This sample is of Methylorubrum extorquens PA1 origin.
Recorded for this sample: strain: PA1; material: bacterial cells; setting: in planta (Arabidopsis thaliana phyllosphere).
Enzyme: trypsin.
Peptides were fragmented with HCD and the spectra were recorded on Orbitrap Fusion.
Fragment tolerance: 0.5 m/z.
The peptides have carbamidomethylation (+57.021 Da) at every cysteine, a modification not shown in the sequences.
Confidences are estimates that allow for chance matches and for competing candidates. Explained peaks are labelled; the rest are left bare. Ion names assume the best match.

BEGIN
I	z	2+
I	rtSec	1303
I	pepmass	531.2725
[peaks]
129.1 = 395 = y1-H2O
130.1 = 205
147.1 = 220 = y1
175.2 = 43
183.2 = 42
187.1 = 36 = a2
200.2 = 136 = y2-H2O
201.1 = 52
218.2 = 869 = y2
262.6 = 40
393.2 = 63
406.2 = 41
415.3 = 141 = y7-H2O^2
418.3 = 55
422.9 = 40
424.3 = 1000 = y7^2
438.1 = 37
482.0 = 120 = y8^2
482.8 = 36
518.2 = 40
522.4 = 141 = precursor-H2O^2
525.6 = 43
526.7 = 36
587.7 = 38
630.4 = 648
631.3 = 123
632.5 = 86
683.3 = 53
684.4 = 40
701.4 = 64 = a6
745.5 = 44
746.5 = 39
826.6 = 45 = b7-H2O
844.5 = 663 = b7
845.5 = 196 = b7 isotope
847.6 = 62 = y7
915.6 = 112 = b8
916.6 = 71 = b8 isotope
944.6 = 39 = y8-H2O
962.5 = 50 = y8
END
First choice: VDFRNPDAK - 99%
Mods: none
Chemical formula: C46H72N14O15
Monoisotopic mass: 1060.5302 Da
Precursor mass error: +0.3 ppm
Measured neutral mass: 1060.530 Da
Stretches of unproven order: F3-D7